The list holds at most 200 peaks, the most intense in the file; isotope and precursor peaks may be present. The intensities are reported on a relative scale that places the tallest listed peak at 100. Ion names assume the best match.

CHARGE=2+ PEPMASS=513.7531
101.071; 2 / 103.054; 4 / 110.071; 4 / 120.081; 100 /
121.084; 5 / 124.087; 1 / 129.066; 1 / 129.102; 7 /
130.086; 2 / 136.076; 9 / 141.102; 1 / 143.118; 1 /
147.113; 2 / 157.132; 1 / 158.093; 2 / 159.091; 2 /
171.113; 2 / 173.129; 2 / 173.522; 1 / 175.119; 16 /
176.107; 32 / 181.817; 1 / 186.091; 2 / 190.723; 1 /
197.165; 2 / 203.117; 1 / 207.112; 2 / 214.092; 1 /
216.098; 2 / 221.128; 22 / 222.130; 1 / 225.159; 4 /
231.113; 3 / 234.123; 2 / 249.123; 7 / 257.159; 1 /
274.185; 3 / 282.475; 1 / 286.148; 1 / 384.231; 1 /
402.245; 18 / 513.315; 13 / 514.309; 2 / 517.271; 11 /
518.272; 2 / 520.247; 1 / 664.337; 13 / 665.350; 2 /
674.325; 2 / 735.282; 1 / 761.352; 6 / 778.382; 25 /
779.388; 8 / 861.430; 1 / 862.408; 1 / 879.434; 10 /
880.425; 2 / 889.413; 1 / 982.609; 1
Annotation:
m/z 175.119: y1 +R
m/z 274.185: y2 +V
m/z 402.245: y3 +Q
m/z 517.271: y4 +D
m/z 664.337: y5 +F
m/z 778.382: y6 +N
m/z 879.434: y7 +T
m/z 249.123: b2 +FT
m/z 158.093: y1-NH3
m/z 257.159: y2-NH3
m/z 384.231: y3-H2O
m/z 761.352: y6-NH3
m/z 861.430: y7-H2O
m/z 862.408: y7-NH3
m/z 231.113: b2-H2O
m/z 221.128: a2
m/z 216.098: internal-TN
m/z 101.071: imm(Q)
m/z 120.081: imm(F)
m/z 121.084: imm(F) iso1
m/z 222.130: a2 iso1
m/z 518.272: y4 iso1
m/z 779.388: y6 iso1
Rank 1: FTNFDQVR
Probability correct: 0.99
Lower-ranked matches: none close
PTMs: none; Formula: C46H67N13O14; Theoretical neutral mass: 1025.4930 Da; Matched intensity: 68%; Backbone bonds with an ion: 7 of 7; Measured neutral mass: 1025.492 Da; Residues the ladder does not order: none

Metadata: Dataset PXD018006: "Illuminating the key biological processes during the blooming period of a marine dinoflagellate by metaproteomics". Sample from Prorocentrum donghaiense. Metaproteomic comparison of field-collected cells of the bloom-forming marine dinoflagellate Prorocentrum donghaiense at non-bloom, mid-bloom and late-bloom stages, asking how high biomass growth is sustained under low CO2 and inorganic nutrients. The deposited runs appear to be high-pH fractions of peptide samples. Recorded for this sample: material: cells (field phytoplankton); setting: coastal sea, dinoflagellate bloom area; extract: tryptic peptides, high-pH reversed-phase fraction. Enzyme: trypsin. Fragment spectra were generated by HCD and measured on Q Exactive HF.